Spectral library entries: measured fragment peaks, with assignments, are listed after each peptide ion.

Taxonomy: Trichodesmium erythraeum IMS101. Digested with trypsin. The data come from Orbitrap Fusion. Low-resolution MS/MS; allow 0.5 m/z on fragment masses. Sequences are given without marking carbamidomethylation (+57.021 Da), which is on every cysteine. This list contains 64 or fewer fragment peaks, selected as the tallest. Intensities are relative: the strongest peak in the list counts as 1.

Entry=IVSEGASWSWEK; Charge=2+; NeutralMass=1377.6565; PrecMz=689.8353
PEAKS
159.0 0.26 <imm W>
183.1 0.11
185.2 1.00 <a2>
186.1 0.24
187.1 0.13
201.1 0.12
213.1 0.46 <b2>
214.1 0.13
216.1 0.14
228.0 0.38
229.0 0.17
233.1 0.17
246.1 0.16
258.0 0.19
261.1 0.18
274.1 0.24
276.1 0.25 <y2>
284.1 0.16
286.0 0.13
300.1 0.12 <b3>
312.1 0.11
327.1 0.26
341.1 0.17
444.2 0.11 <y3-18>
458.2 0.16 <a5>
462.2 0.24 <y3>
473.2 0.11
509.1 0.11
514.2 0.11
516.1 0.19
520.5 0.18
535.3 0.14
549.2 0.41 <y4>
555.2 0.12
558.5 0.15
561.2 0.12
566.3 0.11
567.2 0.15
569.2 0.13
582.2 0.13
584.3 0.17
587.3 0.12
600.3 0.18
702.3 0.12
735.3 0.19 <y5>
736.3 0.11 <y5 13C>
791.3 0.13
817.3 0.20
822.3 0.21 <y6>
827.4 0.50
928.3 0.15
929.3 0.13
945.3 0.17
946.5 0.21
950.4 0.41 <y8>
951.3 0.20 <y8 13C>
1035.5 0.63
1036.3 0.12
1056.4 0.18
1074.4 0.33
1075.4 0.18
1079.4 0.13 <y9>
1166.4 0.72 <y10>
1167.5 0.48 <y10 13C>
$$$$
P(correct): 99%

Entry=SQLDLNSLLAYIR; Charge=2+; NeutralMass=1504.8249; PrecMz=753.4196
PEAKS
129.1 0.07
136.1 0.07 <imm Y>
172.1 0.09
175.1 0.22 <y1>
181.0 0.25
199.0 0.11 <b2-17>
201.1 0.14
216.1 0.95 <b2>
217.1 0.16
218.2 0.07
229.1 0.14
271.2 0.08 <y2-17>
284.2 0.07
288.1 0.16 <y2>
311.1 0.06 <b3-18>
315.2 0.11
329.1 0.15 <b3>
340.1 0.06
342.1 0.07
344.1 0.09
348.2 0.06
357.2 0.09
380.1 0.06
397.2 0.07
409.2 0.07 <y7-18^2>
411.2 0.08
426.1 0.14 <b4-18>
427.2 0.18 <b4-17>
428.2 0.08
430.2 0.07
434.2 0.07 <y3-17>
444.2 0.19 <b4>
445.2 0.06 <b4 13C>
451.2 0.24 <y3>
452.2 0.08 <y3 13C>
522.2 0.45 <y4>
523.3 0.13 <y4 13C>
525.2 0.07
526.2 0.06
539.2 0.07 <b5-18>
557.3 0.10 <b5>
634.4 0.07
635.4 0.37 <y5>
636.3 0.17 <y5 13C>
709.5 0.08
748.4 0.32 <y6>
749.4 0.10 <y6 13C>
835.5 0.68 <y7>
836.4 0.31 <y7 13C>
903.4 0.07
932.4 0.16 <y8-17>
949.5 1.00 <y8>
950.5 0.45 <y8 13C>
951.5 0.08
1062.6 0.61 <y9>
1063.6 0.39 <y9 13C>
1160.6 0.08 <y10-17>
1161.6 0.07 <y10-17 13C>
1177.6 0.95 <y10>
1178.6 0.57 <y10 13C>
1179.6 0.09
1290.7 0.62 <y11>
1291.7 0.38 <y11 13C>
1292.6 0.13
$$$$
P(correct): 99%

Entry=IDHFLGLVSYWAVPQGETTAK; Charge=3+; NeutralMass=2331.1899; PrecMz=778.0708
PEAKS
130.2 0.09 <y1-17>
136.1 0.14 <imm Y>
159.1 0.33 <imm W>
160.1 0.04
223.1 0.03
226.2 0.06
258.2 0.04
283.2 0.04
350.2 0.03
366.3 0.06 <b3>
412.2 0.09
416.2 0.17 <y8^2>
416.7 0.08
417.2 0.03
420.3 0.09 <y4>
508.2 0.04
513.3 0.14 <b4>
514.2 0.04 <b4 13C>
552.3 0.04
553.2 0.04
570.3 0.06
596.2 0.03
598.3 0.04 <a5>
606.3 0.17 <y6>
607.4 0.08 <y6 13C>
608.3 0.04
626.3 0.08 <b5>
667.3 0.06
683.3 0.13 <b6>
684.4 0.06 <b6 13C>
685.4 0.05
717.4 0.07 <y7-17>
734.3 0.08 <y7>
735.4 0.03 <y7 13C>
768.4 0.06 <a7>
769.4 0.05
782.4 0.03
796.4 0.26 <b7>
797.4 0.13 <b7 13C>
798.4 0.03
813.4 0.07 <y8-18>
814.4 0.05
831.4 1.00 <y8>
832.4 0.57 <y8 13C>
833.4 0.14
867.5 0.03 <a8>
895.5 0.16 <b8>
896.5 0.09 <b8 13C>
930.4 0.12 <y9>
931.5 0.08 <y9 13C>
964.5 0.12 <b9-18>
965.4 0.11
966.5 0.04
982.5 0.07 <b9>
983.5 0.06
1001.5 0.11 <y10>
1002.5 0.08 <y10 13C>
1127.5 0.13 <b10-18>
1128.5 0.10 <b10-18 13C>
1129.5 0.04
1145.6 0.06 <b10>
1146.6 0.06
1402.6 0.03 <b12>
1403.6 0.03
$$$$
P(correct): 99%